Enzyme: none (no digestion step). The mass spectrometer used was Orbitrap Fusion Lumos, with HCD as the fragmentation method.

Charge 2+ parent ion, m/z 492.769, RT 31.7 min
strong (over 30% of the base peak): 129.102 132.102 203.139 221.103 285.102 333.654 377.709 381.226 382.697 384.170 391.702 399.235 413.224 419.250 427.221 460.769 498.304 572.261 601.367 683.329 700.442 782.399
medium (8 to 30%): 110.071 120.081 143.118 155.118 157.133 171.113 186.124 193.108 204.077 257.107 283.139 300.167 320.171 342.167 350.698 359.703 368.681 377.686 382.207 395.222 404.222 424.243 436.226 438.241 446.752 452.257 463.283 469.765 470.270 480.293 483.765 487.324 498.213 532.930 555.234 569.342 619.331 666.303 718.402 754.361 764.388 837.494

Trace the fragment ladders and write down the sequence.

The precursor, m/z 492.769 with charge state 2+, has neutral mass 983.523 Da.

y ions: C-terminus first, starting mass water plus a proton (19.018):
y1 132.102: +113.084 = L/I
y2 203.139: +71.037 = A
y 487.324: +284.185 = possibly K + R
y 601.367: +114.043 = N
y 700.442: +99.075 = V
y 837.494: +137.052 = H
From the last y ion to the whole peptide (MH+): 147.04 = M(+15.99)

b ladder as read from the N-terminus, with a proton (1.007) as the base:
b2 285.102: +284.095 = possibly H + M(+15.99)
b3 384.170: +99.068 = V
b4 498.213: +114.043 = N
b5 555.234: +57.021 = G
b6 683.329: +128.095 = K
b7 782.399: +99.070 = V
Mass difference, last b ion to MH+ minus H2O: 184.12 = possibly A + L/I

Peptide match M[+15.9949]HVNGKVAL; calc. mass 983.522 Da. Caveat: nothing in these steps tells L from I.

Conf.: 0.99
Annotated peaks: 132.102 [y1] | 203.139 [y2] | 487.324 [y5] | 601.367 [y6] | 700.442 [y7] | 837.494 [y8] | 419.250 [y8++] | 285.102 [b2] | 384.170 [b3] | 498.213 [b4] | 555.234 [b5] | 683.329 [b6] | 342.167 [b6++] | 782.399 [b7] | 391.702 [b7++] | 427.221 [b8++] | 221.103 [b2-CH4SO] | 320.171 [b3-CH4SO] | 619.331 [b6-CH4SO] | 666.303 [b6-NH3] | 333.654 [b6-NH3++] | 718.402 [b7-CH4SO] | 764.388 [b7-H2O] | 382.697 [b7-H2O++] | 257.107 [a2] | 460.769 [prec-CH4SO++] | 483.765 [prec-H2O++] | 143.118 [internal VA-CO] | 171.113 [internal VA] | 186.124 [internal GK] | 300.167 [internal NGK] | 399.235 [internal VNGK] | 110.071 [imm H]